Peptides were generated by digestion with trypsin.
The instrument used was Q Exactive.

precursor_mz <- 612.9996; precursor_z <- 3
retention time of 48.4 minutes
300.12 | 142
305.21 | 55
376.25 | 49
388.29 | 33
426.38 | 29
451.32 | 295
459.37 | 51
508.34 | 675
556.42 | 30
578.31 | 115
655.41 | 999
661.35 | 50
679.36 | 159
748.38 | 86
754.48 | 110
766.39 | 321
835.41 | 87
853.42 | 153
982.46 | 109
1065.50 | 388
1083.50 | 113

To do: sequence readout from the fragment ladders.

From precursor m/z 612.9996 and charge 3+, the neutral mass comes to 1835.977 Da.

The y series is read from the C-terminus and starts from water plus a proton (19.018):
y1 451.32: +432.30 = K(+304.21)
y2 508.34: +57.02 = G
y3 655.41: +147.07 = F
y4 754.48: +99.07 = V
Difference between MH+ and the last y ion: 1082.50 = residues not identified by this step

Start at 1.007 (a proton) and follow the b series from the N-terminus:
b1 376.25: +375.24 = A with the terminal +304.21
b3 578.31: +202.06 = a gap that fits A + M, or D + S (order open)
b4 679.36: +101.05 = T
b5 766.39: +87.03 = S
b6 853.42: +87.03 = S
b7 982.46: +129.04 = E
b8 1083.50: +101.04 = T

These singly charged ions give only part of the sequence: [TMTpro]-A[202.06]TSSETVFGK[TMTpro].

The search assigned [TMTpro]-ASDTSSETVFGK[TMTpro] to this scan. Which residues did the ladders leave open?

The gap of 202.06 is SD, calculated 202.059.
Its calculated mass is 1835.976 Da, and the precursor gives 1835.977.

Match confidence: confident, 99%
Labelled peaks:
cleaved tag: 305.21
b1: 376.25
y1: 451.32
y2: 508.34
b3: 578.31
y3: 655.41
b4-H2O: 661.35
b4: 679.36
b5-H2O: 748.38
y4: 754.48
b5: 766.39
b6-H2O: 835.41
b6: 853.42
b7: 982.46
b8-H2O: 1065.50
b8: 1083.50